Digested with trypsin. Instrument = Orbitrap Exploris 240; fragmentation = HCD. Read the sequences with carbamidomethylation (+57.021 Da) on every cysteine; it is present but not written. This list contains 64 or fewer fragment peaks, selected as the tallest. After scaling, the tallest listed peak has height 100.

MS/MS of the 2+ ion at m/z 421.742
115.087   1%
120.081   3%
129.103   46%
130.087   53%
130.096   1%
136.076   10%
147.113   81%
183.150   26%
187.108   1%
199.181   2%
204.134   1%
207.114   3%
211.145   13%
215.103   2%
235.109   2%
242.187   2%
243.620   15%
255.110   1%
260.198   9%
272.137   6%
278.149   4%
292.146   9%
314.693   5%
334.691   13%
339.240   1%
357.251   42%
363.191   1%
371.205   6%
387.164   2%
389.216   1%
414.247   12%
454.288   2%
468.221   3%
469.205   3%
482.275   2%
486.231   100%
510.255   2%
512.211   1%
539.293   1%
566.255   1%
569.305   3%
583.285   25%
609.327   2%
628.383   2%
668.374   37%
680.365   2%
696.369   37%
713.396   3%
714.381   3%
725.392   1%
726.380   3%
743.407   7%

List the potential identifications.
VDRDPIK
Confidence: 0.99

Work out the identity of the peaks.
486.231 b4, 147.113 y1, 130.087 y1-NH3, 129.103 y1-H2O, 357.251 y3, 668.374 a6, 696.369 b6, 183.150 int(PI-CO), 583.285 b5, 243.620 b4++, 211.145 int(PI), 292.146 b5++, 260.198 y2, 743.407 y6, 371.205 b3, 272.137 int(DR), 314.693 y5++, 726.380 y6-NH3, 469.205 b4-NH3, 468.221 b4-H2O, 482.275 int(RDPI), 628.383 y5, 215.103 b2, 242.187 y2-H2O, 387.164 int(DRD), 235.109 b4-NH3++, 339.240 y3-H2O, 187.108 a2, 566.255 b5-NH3, 725.392 y6-H2O

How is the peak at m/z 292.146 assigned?
m/z 292.146 is b5++: the first 5 residues (VDRDP), charge 2+.

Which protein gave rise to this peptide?
Photosystem I P700 chlorophyll a apoprotein A1 (psaA, P56766), residues 14 to 20.

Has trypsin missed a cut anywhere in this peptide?
Missed after R3; count 1.